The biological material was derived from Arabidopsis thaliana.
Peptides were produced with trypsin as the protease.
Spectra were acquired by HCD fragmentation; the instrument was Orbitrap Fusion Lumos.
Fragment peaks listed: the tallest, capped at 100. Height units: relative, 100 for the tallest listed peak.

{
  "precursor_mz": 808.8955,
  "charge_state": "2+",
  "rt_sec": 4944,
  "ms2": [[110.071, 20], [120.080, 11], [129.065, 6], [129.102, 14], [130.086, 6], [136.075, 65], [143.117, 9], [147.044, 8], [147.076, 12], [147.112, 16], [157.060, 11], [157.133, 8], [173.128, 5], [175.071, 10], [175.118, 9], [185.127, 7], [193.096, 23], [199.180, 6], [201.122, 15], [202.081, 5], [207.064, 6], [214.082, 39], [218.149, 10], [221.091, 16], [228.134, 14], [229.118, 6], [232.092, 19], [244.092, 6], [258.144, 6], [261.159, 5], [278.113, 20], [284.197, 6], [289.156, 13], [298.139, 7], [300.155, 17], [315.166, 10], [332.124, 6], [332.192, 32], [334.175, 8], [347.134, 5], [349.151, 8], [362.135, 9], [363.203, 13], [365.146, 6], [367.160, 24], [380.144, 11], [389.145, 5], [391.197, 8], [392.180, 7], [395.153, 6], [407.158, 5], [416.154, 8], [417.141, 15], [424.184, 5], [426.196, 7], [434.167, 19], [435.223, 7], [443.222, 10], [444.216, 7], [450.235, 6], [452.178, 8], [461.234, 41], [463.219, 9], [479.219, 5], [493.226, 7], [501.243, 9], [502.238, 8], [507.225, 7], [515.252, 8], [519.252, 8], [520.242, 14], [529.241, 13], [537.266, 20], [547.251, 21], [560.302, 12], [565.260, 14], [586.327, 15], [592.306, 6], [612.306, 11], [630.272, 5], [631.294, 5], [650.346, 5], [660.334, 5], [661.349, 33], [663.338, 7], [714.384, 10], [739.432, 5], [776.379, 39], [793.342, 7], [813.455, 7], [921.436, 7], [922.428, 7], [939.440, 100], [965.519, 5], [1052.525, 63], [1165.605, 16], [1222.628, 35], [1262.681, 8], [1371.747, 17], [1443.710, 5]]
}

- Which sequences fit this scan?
  SSGYGLIYDTVENAK
Probability correct: 99%

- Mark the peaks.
  129.102 -> y1-H2O, 130.086 -> y1-NH3, 136.075 -> imm Y, 147.076 -> a2, 147.112 -> y1, 157.060 -> b2-H2O, 175.071 -> b2, 193.096 -> int GY-CO, 201.122 -> y2-NH3, 214.082 -> b3-H2O, 218.149 -> y2, 221.091 -> int GY, 229.118 -> int VE, 232.092 -> b3, 244.092 -> int EN, 278.113 -> int GYG, 284.197 -> int GLI, 315.166 -> y3-NH3, 332.192 -> y3, 334.175 -> int YGL, 362.135 -> int YDT-H2O, 365.146 -> int SGYG, 367.160 -> a4, 380.144 -> int YDT, 391.197 -> int GYGL, 392.180 -> int IYD, 395.153 -> b4, 424.184 -> a5, 434.167 -> b5-H2O, 443.222 -> y4-H2O, 452.178 -> b5, 461.234 -> y4, 493.226 -> int IYDT, 537.266 -> a6, 547.251 -> b6-H2O, 560.302 -> y5, 565.260 -> b6, 660.334 -> b7-H2O, 661.349 -> y6, 776.379 -> y7, 921.436 -> y8-H2O, 939.440 -> y8, 1052.525 -> y9, 1165.605 -> y10, 1222.628 -> y11

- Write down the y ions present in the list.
  y1, y2, y3, y4, y5, y6, y7, y8, y9, y10 and y11.